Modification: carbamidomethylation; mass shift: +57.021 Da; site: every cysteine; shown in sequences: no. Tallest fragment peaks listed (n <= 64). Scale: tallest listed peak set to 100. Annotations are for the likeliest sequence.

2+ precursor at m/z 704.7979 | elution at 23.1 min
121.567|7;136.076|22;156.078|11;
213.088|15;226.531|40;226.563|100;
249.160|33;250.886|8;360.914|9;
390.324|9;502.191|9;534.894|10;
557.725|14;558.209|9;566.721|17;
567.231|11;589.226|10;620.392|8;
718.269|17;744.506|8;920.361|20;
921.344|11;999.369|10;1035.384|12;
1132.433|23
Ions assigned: y1 (156.078) | y5 (502.191) | y6 (589.226) | y7 (718.269) | y9 (920.361) | y10 (1035.384) | y11 (1132.433) | y11(2+) (566.721) | y11-18(2+) (557.725) | a2 (249.160) | int PD (213.088) | imm. Y (136.076)
Best hit: LYPDTTESSSDGH (99%)
Share of listed intensity explained: 46%
Cleavages seen: 7 of 12
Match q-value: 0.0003
From protein: D-lactate dehydrogenase (cytochrome) (FOMPIDRAFT_134292, S8ESF5)
Location: 525-537
Neutral mass: 1407.581 Da

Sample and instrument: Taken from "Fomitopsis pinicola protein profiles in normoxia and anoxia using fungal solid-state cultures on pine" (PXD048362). This one is from Fomitopsis pinicola. The proteins underwent trypsin digestion. Instrument = Orbitrap Exploris 480.